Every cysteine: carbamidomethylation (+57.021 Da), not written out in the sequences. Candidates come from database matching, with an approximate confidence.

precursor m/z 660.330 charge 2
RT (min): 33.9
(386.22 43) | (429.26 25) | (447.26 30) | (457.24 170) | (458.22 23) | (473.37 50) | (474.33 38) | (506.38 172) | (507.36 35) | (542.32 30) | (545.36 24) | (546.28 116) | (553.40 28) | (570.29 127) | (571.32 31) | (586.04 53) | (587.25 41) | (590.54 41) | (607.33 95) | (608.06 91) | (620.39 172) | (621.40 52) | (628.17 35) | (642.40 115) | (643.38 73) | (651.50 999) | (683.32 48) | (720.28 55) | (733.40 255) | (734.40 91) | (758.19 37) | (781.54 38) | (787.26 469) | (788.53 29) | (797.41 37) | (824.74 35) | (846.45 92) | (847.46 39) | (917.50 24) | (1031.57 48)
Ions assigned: b3-NH3+ (386.22), b4-NH3+ (457.24), b4-NH3+ isotope (458.22), y4+ (506.38), y4+ isotope (507.36), b5-NH3+ (570.29), b5-NH3+ isotope (571.32), y5+ (620.39), y5+ isotope (621.40), p-H2O++ (651.50), b6-NH3+ (683.32), y6+ (733.40), y6+ isotope (734.40), b7-NH3+ (797.41), y7+ (846.45), y7+ isotope (847.46), y8+ (917.50), y9+ (1031.57)
Peptide: QCNAILNPYAR (almost certain)
Elemental formula: C56H90N18O17S
Calculated monoisotopic mass: 1318.6452 Da
Intensity explained: 61%
Bonds covered: 6 of 10
From protein: Protein transport protein SEC23 (CHLRE_03g180850v5, A8JH39)
Protein positions: 58-68

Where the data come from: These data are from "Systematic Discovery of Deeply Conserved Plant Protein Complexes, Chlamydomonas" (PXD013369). The sample derives from Chlamydomonas reinhardtii. Conditions of this sample: run type: fraction series; material: whole cells; fraction: 50. The peptides come from proteins digested with trypsin. Which fragmentation method? CID. Low-resolution MS/MS; allow 0.5 m/z on fragment masses.